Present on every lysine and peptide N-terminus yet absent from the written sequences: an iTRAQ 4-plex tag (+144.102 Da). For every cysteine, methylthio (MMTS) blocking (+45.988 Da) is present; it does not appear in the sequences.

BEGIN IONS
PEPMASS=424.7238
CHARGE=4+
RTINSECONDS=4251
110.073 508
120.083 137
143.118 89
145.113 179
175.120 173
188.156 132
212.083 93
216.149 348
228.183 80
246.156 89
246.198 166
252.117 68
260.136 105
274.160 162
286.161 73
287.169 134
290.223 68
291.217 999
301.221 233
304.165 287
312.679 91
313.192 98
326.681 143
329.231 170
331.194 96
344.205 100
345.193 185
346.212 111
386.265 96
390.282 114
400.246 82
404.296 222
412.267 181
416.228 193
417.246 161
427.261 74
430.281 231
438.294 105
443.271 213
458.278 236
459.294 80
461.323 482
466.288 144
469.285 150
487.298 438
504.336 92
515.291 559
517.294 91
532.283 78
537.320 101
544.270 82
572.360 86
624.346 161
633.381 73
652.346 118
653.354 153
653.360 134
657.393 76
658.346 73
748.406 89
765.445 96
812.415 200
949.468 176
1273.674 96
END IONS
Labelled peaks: y1 +R (175.120) | y2 +E (304.165) | y3 +L (417.246) | y4 +D (532.283) | b2 +EA (345.193) | b3 +L (458.278) | b4 +G (515.291) | b5 +H (652.346) | b5++ (326.681) | b6 +L (765.445) | a1 (246.156) | a3 (430.281) | imm(H) (110.073)
Best match: EALGHLVENGDLER (prob. 99%)
Modifications: only the fixed ones
Formula: C69[13C]3H118N21[15N]O25
Explained intensity: 26%
Backbone bonds with an ion: 9 of 13
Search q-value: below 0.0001
From protein: DUF1641 domain-containing protein (DN052_09355, A0A2W1K283)
Taxon: Acidithiobacillus ferrooxidans
Measured neutral mass: 1694.866 Da

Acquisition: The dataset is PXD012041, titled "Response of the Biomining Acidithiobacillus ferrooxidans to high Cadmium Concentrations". Species sampled: Acidithiobacillus ferrooxidans ATCC 53993. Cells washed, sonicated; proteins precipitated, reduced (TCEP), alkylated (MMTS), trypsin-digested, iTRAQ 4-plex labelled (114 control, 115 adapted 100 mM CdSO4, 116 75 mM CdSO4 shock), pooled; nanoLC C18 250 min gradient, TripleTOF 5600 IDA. Sample conditions: strain: ATCC 53993; material: cells; itraq mix: control (114), adapted to 100 mM CdSO4 (115), 60 min shock in 75 mM CdSO4 (116). The peptides come from proteins digested with trypsin. The mass spectrometer was TripleTOF 5600.